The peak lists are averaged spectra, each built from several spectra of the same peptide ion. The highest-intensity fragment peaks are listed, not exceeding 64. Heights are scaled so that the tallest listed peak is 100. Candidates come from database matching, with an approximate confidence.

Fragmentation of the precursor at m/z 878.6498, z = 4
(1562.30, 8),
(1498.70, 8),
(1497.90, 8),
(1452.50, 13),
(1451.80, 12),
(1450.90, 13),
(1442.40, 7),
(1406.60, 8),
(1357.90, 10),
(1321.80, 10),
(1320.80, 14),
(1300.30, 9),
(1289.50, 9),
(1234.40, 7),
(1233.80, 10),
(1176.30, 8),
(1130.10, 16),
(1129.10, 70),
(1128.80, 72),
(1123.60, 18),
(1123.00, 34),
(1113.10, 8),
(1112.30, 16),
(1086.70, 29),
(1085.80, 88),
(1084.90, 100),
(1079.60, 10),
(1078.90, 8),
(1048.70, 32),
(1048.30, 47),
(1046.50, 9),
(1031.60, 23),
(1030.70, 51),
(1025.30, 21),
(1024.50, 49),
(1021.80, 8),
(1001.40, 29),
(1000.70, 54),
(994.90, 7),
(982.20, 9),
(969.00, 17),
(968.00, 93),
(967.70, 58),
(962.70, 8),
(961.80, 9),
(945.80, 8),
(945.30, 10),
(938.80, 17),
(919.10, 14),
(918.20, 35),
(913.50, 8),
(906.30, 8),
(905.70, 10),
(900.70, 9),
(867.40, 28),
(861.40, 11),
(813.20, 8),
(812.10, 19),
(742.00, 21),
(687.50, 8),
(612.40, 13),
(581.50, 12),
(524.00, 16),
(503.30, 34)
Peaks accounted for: 1084.90: b29 3+ | 1128.80: y30 3+ | 967.70: y25 3+ | 1000.70: y26 3+ | 1030.70: y18 2+ | 1024.50: y27 3+ | 918.20: y16 2+ | 867.40: y22 3+ | 812.10: y14 2+ | 1112.30: y19 2+ | 524.00: y9 2+ | 1450.90: y25 2+ | 612.40: b6 | 1452.50: b13 | 905.70: y23 3+ | 1357.90: y23 2+ | 1233.80: b22 2+ | 982.20: y17 2+ | 1300.30: y22 2+ | 1289.50: b12 | 1046.50: y9 | 687.50: y18 3+ | 945.80: b17 2+ | 1562.30: y28-H2O 2+ | 913.50: b9
First choice: KELAAVSVDC[Carbamidomethyl]SEYPKPDC[Carbamidomethyl]TAEDRPLC[Carbamidomethyl]GSDNK
Assignment confidence: 0.99
Calculated monoisotopic mass: 3510.5701 Da | Explained intensity: 44% | Organism: Gallus gallus | Order not fixed by the main ion series: E2-A4, S7-V8, C10-E12, P16-D17, C18-D22, R23-D29, N30-K31

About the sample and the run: Derived from Gallus gallus. Fragmentation technique: CID. Fragment tolerance: 0.5 m/z.